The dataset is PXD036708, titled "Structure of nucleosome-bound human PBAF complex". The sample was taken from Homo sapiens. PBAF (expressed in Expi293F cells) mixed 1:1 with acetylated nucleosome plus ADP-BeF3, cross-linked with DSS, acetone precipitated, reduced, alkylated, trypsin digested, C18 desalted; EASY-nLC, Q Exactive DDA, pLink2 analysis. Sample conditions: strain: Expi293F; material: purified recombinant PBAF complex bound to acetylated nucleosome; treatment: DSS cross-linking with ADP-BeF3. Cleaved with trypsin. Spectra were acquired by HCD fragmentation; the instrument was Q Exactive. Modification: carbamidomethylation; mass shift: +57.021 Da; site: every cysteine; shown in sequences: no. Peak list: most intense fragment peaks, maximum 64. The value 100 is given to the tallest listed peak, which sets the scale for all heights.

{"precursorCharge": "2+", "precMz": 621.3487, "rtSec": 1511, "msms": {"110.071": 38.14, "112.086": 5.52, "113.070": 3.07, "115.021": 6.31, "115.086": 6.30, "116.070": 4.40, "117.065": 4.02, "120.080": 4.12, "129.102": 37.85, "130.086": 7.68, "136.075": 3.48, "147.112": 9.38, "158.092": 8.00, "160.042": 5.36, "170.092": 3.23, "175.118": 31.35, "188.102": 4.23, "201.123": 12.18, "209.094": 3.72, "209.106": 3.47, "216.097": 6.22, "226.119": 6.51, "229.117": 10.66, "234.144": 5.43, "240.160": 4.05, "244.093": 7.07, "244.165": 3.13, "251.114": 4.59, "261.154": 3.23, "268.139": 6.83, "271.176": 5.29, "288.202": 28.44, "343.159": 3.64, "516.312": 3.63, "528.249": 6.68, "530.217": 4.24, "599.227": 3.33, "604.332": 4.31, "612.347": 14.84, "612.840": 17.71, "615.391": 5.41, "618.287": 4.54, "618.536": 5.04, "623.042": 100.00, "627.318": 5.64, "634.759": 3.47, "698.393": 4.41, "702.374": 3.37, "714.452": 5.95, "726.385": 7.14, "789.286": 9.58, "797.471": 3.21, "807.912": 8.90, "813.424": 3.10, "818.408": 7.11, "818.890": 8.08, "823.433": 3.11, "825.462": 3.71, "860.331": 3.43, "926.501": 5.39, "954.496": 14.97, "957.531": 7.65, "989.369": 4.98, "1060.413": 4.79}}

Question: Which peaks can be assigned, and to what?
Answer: 175.118 -> y1; 288.202 -> y2; 516.312 -> y4; 714.452 -> y6; 957.531 -> y8; 528.249 -> b4; 627.318 -> b5; 726.385 -> b6; 825.462 -> b7; 954.496 -> b8; 158.092 -> y1-NH3; 271.176 -> y2-NH3; 268.139 -> b2-NH3; 698.393 -> a6; 926.501 -> a8; 612.347 -> p-H2O²⁺; 612.840 -> p-NH3²⁺; 343.159 -> internal NEV; 112.086 -> immonium R-NH3

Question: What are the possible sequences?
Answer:
1. QRNEVVVELR (confident)

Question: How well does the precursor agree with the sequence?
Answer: Computed m/z 621.3517, giving -4.8 ppm error.